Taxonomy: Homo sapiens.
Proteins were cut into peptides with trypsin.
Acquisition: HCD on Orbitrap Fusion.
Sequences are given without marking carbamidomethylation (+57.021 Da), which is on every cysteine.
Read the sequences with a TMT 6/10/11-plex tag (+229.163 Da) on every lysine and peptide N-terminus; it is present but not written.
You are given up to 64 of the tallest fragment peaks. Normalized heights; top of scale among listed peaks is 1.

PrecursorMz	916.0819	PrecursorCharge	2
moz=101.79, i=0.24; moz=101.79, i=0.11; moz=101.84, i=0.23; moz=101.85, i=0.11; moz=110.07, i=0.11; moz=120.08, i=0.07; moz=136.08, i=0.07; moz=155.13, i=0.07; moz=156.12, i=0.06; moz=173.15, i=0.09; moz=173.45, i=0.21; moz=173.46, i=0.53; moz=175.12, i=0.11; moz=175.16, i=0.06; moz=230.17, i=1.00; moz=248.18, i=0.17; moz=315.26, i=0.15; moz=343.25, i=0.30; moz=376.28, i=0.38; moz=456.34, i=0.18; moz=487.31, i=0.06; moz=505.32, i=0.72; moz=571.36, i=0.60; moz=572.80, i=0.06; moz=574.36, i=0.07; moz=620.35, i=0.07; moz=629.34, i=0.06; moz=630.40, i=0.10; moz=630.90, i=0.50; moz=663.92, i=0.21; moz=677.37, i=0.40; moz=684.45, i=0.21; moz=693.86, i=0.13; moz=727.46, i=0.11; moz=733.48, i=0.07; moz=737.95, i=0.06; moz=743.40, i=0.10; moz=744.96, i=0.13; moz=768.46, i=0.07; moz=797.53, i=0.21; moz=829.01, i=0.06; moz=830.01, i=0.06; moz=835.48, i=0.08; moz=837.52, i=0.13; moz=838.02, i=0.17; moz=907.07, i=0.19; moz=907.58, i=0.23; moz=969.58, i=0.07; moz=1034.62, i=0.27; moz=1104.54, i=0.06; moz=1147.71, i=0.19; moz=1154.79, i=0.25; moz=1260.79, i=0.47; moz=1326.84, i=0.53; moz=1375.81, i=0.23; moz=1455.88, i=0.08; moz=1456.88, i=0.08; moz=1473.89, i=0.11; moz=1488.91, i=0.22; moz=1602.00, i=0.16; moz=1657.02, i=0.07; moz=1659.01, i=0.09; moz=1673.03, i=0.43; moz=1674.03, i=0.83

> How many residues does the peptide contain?
10 residues in total.

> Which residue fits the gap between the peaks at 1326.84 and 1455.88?
The separation is 129.04, consistent with glutamate (E) at residue mass 129.04.

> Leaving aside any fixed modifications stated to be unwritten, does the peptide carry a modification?
No.

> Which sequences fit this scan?
LLDLLKGDEK
Confidence in the match: very strong, 99%

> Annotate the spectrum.
230.17 = intact tag | 315.26 = a_1 | 343.25 = b_1 | 376.28 = y_1 | 456.34 = b_2 | 487.31 = y_2-H2O | 505.32 = y_2 | 571.36 = b_3 | 574.36 = y_6 2+ | 620.35 = y_3 | 630.90 = y_7 2+ | 663.92 = b_8 2+ | 677.37 = y_4 | 684.45 = b_4 | 744.96 = y_9 2+ | 797.53 = b_5 | 907.07 = parent-H2O 2+ | 907.58 = parent-H2O 2+ iso1 | 1034.62 = y_5 | 1147.71 = y_6 | 1154.79 = b_6 | 1260.79 = y_7 | 1326.84 = b_8 | 1375.81 = y_8 | 1455.88 = b_9 | 1456.88 = b_9 iso1 | 1488.91 = y_9

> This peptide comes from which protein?
Outer dynein arm-docking complex subunit 3 (ODAD3, A5D8V7), residues 117 to 126.

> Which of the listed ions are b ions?
b1, b2, b3, b4, b5, b6, b8 and b9.

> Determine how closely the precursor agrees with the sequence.
Referenced to the computed m/z of 916.0790, the error is +3.1 ppm.

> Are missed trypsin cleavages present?
n = 1; after K6.